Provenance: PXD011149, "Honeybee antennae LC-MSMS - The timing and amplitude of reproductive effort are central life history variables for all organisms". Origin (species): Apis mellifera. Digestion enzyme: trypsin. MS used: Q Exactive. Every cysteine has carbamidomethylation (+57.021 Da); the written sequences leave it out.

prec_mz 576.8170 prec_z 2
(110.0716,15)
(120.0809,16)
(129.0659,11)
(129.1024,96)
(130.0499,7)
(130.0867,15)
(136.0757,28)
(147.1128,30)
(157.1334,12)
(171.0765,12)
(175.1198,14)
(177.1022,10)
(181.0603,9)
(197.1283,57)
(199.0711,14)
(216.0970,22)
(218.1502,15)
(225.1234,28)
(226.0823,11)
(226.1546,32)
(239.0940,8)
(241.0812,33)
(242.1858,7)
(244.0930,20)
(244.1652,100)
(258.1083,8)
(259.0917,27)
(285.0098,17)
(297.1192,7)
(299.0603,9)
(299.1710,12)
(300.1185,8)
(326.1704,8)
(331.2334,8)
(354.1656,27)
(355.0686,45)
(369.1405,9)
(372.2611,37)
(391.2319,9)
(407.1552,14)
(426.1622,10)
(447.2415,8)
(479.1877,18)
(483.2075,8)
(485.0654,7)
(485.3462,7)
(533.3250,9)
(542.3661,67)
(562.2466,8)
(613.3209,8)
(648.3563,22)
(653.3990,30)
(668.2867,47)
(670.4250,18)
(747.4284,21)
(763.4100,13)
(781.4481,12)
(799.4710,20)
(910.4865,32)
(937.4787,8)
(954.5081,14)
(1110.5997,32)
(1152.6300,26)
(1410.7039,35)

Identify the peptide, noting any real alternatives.
(-17.03)-QLEEQGLKPK 99%

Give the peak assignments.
{"147.11": "y1 +K", "244.17": "y2 +P", "372.26": "y3 +K", "485.35": "y4 +L", "542.37": "y5 +G", "670.43": "y6 +Q", "799.47": "y7 +E", "225.12": "b2 +(-17.03)-QL", "354.17": "b3 +E", "483.21": "b4 +E", "668.29": "b6 +QG", "129.10": "y1-18", "130.09": "y1-17", "226.15": "y2-18", "653.40": "y6-17", "391.23": "y7-18^2", "197.13": "a2", "326.17": "a3", "1152.63": "p", "241.08": "internal EE-18", "242.19": "internal LK", "258.11": "internal EQ", "259.09": "internal EE", "299.17": "internal QGL"}

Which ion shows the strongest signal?
The ion observed at m/z 244.1652 is y2. It represents the last 2 residues (PK), charge 1+.